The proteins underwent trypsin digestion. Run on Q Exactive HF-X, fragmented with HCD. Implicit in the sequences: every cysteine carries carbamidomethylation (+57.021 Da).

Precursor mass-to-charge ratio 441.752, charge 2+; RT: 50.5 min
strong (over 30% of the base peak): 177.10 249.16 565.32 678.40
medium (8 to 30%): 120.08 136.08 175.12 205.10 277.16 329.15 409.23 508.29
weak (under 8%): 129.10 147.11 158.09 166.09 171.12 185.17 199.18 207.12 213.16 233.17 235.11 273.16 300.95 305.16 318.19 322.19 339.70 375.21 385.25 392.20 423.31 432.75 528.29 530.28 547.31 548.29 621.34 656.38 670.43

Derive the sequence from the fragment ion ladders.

Precursor at m/z 441.752 and 2+, hence neutral mass 881.489 Da.

y ladder, read from the C-terminal end, beginning with water plus a proton (19.018):
y1 175.12: +156.10 = R
y2 322.19: +147.07 = F
y3 409.23: +87.04 = S
y4 508.29: +99.06 = V
y5 565.32: +57.03 = G
y6 678.40: +113.08 = L/I
Final y -> MH+: 204.10 = possibly F + G

The b ions, taken from the N-terminus, build up from a proton (1.007):
b2 205.10: +204.09 = possibly F + G
b3 318.19: +113.09 = L/I
b4 375.21: +57.02 = G

These steps get as far as <204.09>LGVSFR, leaving the gaps open. Each L may be isoleucine.

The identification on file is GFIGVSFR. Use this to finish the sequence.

Gap 204.09 -> GF (204.090)
Its calculated mass is 881.476 Da, and the precursor gives 881.489.

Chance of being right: 99%
Annotated peaks: [(120.08, "F immonium"), (158.09, "y1-17"), (171.12, "int IG"), (175.12, "y1"), (177.10, "a2"), (205.10, "b2"), (207.12, "int SF-28"), (235.11, "int SF"), (305.16, "y2-17"), (318.19, "b3"), (322.19, "y2"), (339.70, "y6^2+"), (375.21, "b4"), (392.20, "y3-17"), (409.23, "y3"), (432.75, "prec-18^2+"), (508.29, "y4"), (547.31, "y5-18"), (548.29, "y5-17"), (565.32, "y5"), (678.40, "y6")]